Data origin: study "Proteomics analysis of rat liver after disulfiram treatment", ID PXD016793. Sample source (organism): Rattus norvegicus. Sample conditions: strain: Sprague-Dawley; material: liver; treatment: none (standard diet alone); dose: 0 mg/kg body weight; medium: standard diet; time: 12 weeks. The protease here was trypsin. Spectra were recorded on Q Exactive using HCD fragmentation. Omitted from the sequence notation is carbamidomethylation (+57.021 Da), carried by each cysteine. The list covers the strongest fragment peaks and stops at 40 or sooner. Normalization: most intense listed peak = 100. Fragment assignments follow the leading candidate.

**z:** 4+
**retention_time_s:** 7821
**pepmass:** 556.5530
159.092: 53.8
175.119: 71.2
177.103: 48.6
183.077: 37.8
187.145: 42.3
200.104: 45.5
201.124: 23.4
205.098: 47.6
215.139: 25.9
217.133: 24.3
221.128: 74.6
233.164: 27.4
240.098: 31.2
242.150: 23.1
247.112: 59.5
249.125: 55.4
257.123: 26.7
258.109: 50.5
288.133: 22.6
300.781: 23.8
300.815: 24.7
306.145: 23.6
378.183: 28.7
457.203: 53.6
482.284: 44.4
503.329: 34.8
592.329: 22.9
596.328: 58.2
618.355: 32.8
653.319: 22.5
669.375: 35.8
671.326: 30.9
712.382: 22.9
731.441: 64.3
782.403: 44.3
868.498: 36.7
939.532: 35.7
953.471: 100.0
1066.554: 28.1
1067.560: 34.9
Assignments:
503.329 y4
618.355 y5 +D
731.441 y6 +L
868.498 y7 +H
939.532 y8 +A
592.329 y10 2+ +LM
200.104 b2 +AQ
457.203 b4 +QE
671.326 b6 +IT
1067.560 y18-H2O 2+
183.077 b2-NH3
653.319 b6-H2O
Rank 1: AQQEITIQQLMAHLDSIRK
Estimated confidence: confident, 99%
Competing matches: nothing close
Modifications: none | Chemical formula: C95H163N29O30S | Calculated monoisotopic mass: 2222.1841 Da | Bonds covered: 9 of 18 | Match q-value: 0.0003